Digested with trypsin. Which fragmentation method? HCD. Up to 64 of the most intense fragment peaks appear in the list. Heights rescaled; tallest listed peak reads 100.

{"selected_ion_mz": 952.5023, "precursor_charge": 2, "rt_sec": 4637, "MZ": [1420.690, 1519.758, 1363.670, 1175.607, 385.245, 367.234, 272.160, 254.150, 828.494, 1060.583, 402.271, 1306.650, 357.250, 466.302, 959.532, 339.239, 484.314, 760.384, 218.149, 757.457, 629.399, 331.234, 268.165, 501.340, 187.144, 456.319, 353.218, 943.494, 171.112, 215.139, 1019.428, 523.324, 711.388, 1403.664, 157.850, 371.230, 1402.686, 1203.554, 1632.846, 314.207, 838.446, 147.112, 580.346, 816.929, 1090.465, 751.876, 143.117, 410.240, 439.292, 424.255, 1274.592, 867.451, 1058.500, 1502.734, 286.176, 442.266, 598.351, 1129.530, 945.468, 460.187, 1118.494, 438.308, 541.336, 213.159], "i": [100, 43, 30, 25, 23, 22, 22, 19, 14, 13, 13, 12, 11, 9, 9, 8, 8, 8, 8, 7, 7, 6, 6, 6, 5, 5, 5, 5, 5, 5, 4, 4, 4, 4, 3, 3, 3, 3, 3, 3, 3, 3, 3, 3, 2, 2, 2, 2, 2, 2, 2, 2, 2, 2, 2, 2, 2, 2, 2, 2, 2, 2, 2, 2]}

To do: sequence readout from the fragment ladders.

Given a precursor m/z of 952.5023 and a charge of 2+, the neutral mass equals 1902.990 Da.

The y series is read from the C-terminus and starts from water plus a proton (19.018):
y1 147.112: +128.094 = K
y2 218.149: +71.037 = A
y3 331.234: +113.085 = L/I
y4 402.271: +71.037 = A
y5 501.340: +99.069 = V
y6 629.399: +128.059 = Q
y7 757.457: +128.058 = Q
y8 828.494: +71.037 = A
y9 959.532: +131.038 = M
y10 1060.583: +101.051 = T
y11 1175.607: +115.024 = D
y12 1306.650: +131.043 = M
y13 1363.670: +57.020 = G
y14 1420.690: +57.020 = G
y15 1519.758: +99.068 = V
y16 1632.846: +113.088 = L/I
Gap between the last y ion and the whole peptide (MH+): 271.15 = residues left unassigned

Beginning at a proton (1.007), read the b ions from the N-terminus:
b2 171.112: +170.105 = a mass that would fit A + V, or G + L/I
b3 272.160: +101.048 = T
b4 385.245: +113.085 = L/I
b5 484.314: +99.069 = V
b6 541.336: +57.022 = G
b7 598.351: +57.015 = G
b ion 945.468: +347.117 = residues left unassigned
b ion 1403.664: +458.196 = residues left unassigned
b ion 1502.734: +99.070 = V

Partial sequence: <gap 170.105>TLVGGMDTMAQQVALAK. L = Leu or Ile.

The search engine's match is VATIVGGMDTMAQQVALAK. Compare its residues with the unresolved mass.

VA weighs 170.106, for the gap of 170.105.
Its calculated mass is 1902.991 Da, and the precursor gives 1902.990.

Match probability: 99%
Peak annotations: 143.117: a2 | 147.112: y1 | 171.112: b2 | 187.144: internal TI-CO | 213.159: internal IV | 215.139: internal TI | 218.149: y2 | 254.150: b3-H2O | 268.165: internal ATI-H2O | 272.160: b3 | 286.176: internal ATI | 314.207: y3-NH3 | 331.234: y3 | 357.250: a4 | 367.234: b4-H2O | 371.230: internal TIVG | 385.245: b4 | 402.271: y4 | 456.319: a5 | 466.302: b5-H2O | 484.314: b5 | 501.340: y5 | 523.324: b6-H2O | 541.336: b6 | 580.346: b7-H2O | 598.351: b7 | 629.399: y6 | 711.388: b8-H2O | 751.876: y15-NH3++ | 757.457: y7 | 760.384: y15++ | 816.929: y16++ | 828.494: y8 | 867.451: y17++ | 943.494: prec-H2O++ | 945.468: b10 | 959.532: y9 | 1058.500: b11-H2O | 1060.583: y10 | 1129.530: b12-H2O | 1175.607: y11 | 1306.650: y12 | 1363.670: y13 | 1402.686: y14-H2O | 1403.664: b14 | 1420.690: y14 | 1502.734: b15 | 1519.758: y15 | 1632.846: y16